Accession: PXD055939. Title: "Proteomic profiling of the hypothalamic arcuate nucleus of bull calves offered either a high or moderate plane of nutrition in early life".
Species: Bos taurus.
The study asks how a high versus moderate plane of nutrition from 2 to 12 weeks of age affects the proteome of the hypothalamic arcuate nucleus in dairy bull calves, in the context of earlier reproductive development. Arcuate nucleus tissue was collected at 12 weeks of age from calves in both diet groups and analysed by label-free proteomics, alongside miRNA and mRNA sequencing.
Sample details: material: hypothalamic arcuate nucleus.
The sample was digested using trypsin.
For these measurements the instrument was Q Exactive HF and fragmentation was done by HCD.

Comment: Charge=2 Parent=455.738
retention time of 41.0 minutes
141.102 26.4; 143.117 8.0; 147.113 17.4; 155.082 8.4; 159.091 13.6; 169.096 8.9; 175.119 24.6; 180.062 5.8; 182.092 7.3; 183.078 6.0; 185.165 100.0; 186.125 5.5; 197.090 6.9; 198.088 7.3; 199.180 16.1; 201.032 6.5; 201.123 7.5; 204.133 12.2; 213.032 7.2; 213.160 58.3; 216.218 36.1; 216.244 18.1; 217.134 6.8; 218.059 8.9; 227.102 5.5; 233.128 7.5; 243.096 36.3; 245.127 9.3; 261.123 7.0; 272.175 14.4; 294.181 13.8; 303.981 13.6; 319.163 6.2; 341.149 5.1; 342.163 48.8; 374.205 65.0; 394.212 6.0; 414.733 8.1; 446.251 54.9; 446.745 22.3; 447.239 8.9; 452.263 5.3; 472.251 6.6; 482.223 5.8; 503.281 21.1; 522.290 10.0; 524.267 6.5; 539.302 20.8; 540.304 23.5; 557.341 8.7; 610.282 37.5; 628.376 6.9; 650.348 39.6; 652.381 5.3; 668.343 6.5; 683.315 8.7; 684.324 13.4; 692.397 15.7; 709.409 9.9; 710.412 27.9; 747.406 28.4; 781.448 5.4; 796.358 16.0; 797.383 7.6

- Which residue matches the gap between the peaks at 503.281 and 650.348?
  They sit 147.067 apart, and that matches phenylalanine (F) (residue mass 147.068).

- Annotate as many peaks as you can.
  - 147.113: y1 +K
- 503.281: y4 +VQE
- 650.348: y5 +F
- 747.406: y6 +P
- 374.205: y6 2+
- 261.123: b2 +YP
- 233.128: a2

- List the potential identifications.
  * YPFVQEK, highly likely

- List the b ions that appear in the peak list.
  b2.

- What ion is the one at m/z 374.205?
  That peak, m/z 374.205, is y6 2+: the last 6 residues (PFVQEK), charge 2+.